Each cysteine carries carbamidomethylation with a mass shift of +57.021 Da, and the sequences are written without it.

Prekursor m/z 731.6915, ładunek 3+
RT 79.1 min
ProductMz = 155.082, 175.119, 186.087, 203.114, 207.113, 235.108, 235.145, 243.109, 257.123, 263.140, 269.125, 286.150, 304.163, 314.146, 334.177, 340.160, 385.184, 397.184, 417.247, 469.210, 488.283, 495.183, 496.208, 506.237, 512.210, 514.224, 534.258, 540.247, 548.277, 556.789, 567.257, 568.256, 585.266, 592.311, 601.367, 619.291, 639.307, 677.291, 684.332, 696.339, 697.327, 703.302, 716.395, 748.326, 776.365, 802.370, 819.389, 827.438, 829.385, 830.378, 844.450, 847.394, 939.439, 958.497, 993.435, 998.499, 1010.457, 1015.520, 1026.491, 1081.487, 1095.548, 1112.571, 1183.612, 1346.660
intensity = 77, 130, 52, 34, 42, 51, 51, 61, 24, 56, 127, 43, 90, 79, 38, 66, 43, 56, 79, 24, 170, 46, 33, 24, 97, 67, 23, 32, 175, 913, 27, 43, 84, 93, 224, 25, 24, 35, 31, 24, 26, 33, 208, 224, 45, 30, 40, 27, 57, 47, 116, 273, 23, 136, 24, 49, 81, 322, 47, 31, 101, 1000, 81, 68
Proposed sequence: AGGQAEAYVYAPGNQDLAIER (prob. 99%)
PTMs: none | Explained intensity: 89% | Cleavages seen: 18 of 20 | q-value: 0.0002 | Protein's organism: Ramazzottius varieornatus | Residues the ladder does not order: A1-G3
Matched peaks:
- 1112.571: y10
- 556.789: y10++
- 1015.520: y9
- 847.394: b9
- 748.326: b8
- 601.367: y5
- 716.395: y6
- 548.277: y10-NH3++
- 488.283: y4
- 958.497: y8
- 175.119: y1
- 269.125: internal PGN
- 844.450: y7
- 1095.548: y10-NH3
- 512.210: internal PGNQD
- 592.311: y11++
- 304.163: y2
- 585.266: b7
- 1010.457: b10
- 1183.612: y11
- 417.247: y3
- 314.146: b4
- 155.082: internal PG
- 1346.660: y12
- 514.224: b6
- 340.160: internal APGN
- 243.109: internal NQ
- 829.385: b9-H2O
- 263.140: internal YV
- 397.184: internal PGNQ
- 186.087: b3
- 235.108: internal AY
- 235.145: internal YV-CO
- 998.499: y9-NH3
- 385.184: b5
- 286.150: y2-H2O
- 207.113: internal AY-CO
- 334.177: internal AYV
- 1081.487: b11
- 567.257: b7-H2O
- 257.123: internal GQA
- 993.435: b10-NH3

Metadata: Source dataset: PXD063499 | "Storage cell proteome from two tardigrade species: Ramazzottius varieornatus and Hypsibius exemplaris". The study's record names Ramazzottius varieornatus and Hypsibius exemplaris. Experimental condition: material: storage cells; treatment: starved 48 h. Digest: trypsin. Acquired on Orbitrap Exploris 480 with HCD.